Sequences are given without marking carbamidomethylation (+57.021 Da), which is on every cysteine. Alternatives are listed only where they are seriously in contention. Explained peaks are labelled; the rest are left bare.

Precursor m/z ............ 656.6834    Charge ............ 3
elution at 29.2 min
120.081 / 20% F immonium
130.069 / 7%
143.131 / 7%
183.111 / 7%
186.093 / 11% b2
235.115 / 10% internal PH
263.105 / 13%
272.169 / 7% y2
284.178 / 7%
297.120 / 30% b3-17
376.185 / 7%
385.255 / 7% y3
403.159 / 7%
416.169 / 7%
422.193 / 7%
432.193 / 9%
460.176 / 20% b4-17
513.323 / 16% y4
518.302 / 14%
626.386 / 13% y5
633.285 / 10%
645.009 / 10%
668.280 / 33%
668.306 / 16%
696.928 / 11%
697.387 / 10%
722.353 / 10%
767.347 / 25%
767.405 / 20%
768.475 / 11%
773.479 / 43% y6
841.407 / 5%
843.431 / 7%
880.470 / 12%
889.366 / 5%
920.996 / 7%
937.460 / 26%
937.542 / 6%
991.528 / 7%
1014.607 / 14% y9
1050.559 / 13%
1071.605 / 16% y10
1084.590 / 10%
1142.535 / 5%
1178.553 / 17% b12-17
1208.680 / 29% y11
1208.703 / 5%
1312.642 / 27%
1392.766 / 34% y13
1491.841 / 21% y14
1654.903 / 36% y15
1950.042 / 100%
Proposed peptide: QGQYVSPHGGALFLQLPR (prob. 0.99)
Molecular formula: C90H138N26O24
Theoretical neutral mass: 1967.0377 Da
Intensity explained: 42%
Bonds covered: 12 of 17
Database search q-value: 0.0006
Taxon: Opisthorchis viverrini
Observed mass: 1967.028 Da
Residues whose order the peaks leave open: Q1-G2, S6-P7, G10-L12, P17-R18

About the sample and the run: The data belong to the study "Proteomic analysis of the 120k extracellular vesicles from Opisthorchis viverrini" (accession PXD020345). The analysed material came from Opisthorchis viverrini. Vesicles from adult fluke culture medium purified by ultracentrifugation and an iodixanol gradient; trypsin shaving, sonication cargo release, Triton/SDS membrane solubilisation; in-gel digestion (5 slices); Eksigent nanoLC C18, TripleTOF 6600, positive mode, information-dependent acquisition. Experimental condition: material: 120k extracellular vesicles from adult worm excretory/secretory products; medium: RPMI 1640 with 1% glucose; extract: intravesicular cargo proteins (sonication release); fraction: gel slice 4. Protein digestion was performed with trypsin. MS used: TripleTOF 6600.